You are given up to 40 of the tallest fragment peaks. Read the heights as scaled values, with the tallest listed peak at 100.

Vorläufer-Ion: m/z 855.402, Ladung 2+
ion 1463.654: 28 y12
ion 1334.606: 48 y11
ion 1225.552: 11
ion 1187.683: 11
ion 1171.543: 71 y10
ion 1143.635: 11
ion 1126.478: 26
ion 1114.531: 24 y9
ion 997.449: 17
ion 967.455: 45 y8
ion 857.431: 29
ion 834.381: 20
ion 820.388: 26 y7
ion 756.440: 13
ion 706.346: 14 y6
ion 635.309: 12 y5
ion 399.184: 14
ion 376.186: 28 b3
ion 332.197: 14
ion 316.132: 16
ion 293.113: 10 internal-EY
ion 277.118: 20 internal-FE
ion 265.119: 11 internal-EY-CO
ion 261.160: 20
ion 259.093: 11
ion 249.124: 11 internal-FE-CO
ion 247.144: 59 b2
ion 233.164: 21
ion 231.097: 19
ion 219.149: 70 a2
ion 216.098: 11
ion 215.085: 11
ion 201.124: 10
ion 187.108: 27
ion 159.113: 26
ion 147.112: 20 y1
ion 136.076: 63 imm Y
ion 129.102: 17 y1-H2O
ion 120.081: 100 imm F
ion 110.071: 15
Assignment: VFEYGFFNAEDMLK
Probability: 99%
Next best: none
Molecular formula: C81H112N16O23S; Calculated monoisotopic mass: 1708.7807 Da; Share of listed intensity explained: 66%; Cleavages seen: 9 of 13; Protein match: Peroxisomal acyl-coenzyme A oxidase 3 (Acox3, Q63448); Protein positions: 85-98; Organism: Rattus norvegicus; Measured neutral mass: 1708.789 Da; Order not shown by the fragments: V1-F2, E10-L13

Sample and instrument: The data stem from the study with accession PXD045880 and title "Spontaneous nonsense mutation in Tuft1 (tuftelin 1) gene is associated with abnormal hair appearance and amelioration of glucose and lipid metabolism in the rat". The sample was sourced from Rattus norvegicus. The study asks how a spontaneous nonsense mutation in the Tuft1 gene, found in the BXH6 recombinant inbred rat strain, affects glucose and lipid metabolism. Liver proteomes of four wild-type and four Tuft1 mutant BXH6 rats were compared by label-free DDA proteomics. Conditions of this sample: strain: BXH6 recombinant inbred; material: liver; genotype: wild type. Proteolysis: trypsin. Recorded with HCD fragmentation (instrument: Orbitrap Exploris 480).